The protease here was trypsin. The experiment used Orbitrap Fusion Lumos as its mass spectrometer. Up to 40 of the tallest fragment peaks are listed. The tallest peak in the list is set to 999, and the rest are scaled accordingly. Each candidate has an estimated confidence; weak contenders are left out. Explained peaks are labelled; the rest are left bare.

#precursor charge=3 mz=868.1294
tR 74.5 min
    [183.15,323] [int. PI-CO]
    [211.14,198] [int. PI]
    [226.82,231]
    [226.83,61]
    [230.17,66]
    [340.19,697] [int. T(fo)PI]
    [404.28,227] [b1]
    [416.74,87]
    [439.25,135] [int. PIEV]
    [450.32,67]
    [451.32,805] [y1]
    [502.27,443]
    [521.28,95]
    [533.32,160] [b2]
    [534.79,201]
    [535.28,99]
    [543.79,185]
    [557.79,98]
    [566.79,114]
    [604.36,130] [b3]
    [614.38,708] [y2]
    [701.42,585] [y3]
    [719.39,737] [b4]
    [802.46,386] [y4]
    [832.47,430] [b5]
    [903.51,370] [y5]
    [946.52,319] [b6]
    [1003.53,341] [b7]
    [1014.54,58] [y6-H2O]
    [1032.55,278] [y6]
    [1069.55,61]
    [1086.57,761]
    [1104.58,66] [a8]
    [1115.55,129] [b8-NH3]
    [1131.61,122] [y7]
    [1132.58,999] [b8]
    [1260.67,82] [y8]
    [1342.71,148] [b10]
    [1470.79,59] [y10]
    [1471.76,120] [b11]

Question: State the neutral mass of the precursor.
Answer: Mass (neutral) 2601.366 Da, computed as (m/z − 1.00728) × 3.

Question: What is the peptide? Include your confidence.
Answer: (tmtpro)-VEADLNGT(fo)PIEVETTSYK(tmtpro)
Confidence in the match: 90%

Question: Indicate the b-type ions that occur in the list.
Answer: b1, b2, b3, b4, b5, b6, b7, b8, b10 and b11.